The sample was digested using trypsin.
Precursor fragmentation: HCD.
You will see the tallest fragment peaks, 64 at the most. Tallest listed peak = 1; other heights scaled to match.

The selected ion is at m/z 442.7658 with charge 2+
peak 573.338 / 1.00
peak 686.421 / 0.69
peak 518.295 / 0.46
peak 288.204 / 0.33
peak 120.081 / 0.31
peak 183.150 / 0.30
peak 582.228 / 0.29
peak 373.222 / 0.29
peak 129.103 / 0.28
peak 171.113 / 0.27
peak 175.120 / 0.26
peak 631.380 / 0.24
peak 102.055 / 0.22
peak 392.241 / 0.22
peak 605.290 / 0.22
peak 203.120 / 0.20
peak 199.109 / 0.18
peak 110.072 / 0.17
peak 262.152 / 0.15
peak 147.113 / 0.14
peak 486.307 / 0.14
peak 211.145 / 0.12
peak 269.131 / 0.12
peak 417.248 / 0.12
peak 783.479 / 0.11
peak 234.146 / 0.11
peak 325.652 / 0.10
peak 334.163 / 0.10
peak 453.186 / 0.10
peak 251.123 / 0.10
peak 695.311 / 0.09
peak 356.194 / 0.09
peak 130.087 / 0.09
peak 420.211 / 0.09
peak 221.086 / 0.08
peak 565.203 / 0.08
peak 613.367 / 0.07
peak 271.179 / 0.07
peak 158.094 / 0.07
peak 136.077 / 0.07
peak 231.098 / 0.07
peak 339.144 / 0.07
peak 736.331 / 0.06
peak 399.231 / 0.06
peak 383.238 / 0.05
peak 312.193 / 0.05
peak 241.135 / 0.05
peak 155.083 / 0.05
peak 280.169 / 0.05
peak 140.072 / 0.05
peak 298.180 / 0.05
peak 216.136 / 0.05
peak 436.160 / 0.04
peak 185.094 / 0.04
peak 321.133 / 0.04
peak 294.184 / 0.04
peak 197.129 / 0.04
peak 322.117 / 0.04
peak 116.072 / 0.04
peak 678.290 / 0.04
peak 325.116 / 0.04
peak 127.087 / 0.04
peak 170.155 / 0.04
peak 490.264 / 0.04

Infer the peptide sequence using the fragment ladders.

The precursor has m/z 442.7658 and charge 2+, which gives a neutral mass of 883.517 Da.

y ions: C-terminus first, starting mass water plus a proton (19.018):
y1 175.120: +156.102 = R
y3 373.222: +198.102 = tentatively P + T, order unknown
y4 486.307: +113.085 = L/I
y5 573.338: +87.031 = S
y6 686.421: +113.083 = L/I
y7 783.479: +97.058 = P
The whole peptide (MH+) lies 101.05 above the last y ion, matching T

b ions, from the N-terminus, starting at a proton (1.007):
b2 199.109: +198.102 = tentatively P + T, order unknown
b3 312.193: +113.084 = L/I
b4 399.231: +87.038 = S

From these steps alone: TPLSL<gap 198.102>R. Any L could be I.

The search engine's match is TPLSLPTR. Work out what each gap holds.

198.102 = PT (calculated 198.100)
The peptide's calculated mass is 883.513 Da.

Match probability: 99%
Peak identities: 175.120 y1, 373.222 y3, 486.307 y4, 573.338 y5, 686.421 y6, 783.479 y7, 392.241 y7^2+, 199.109 b2, 312.193 b3, 399.231 b4, 158.094 y1-17, 356.194 y3-17, 383.238 y7-18^2+, 294.184 b3-18, 171.113 a2, 280.169 int PLS-18, 298.180 int PLS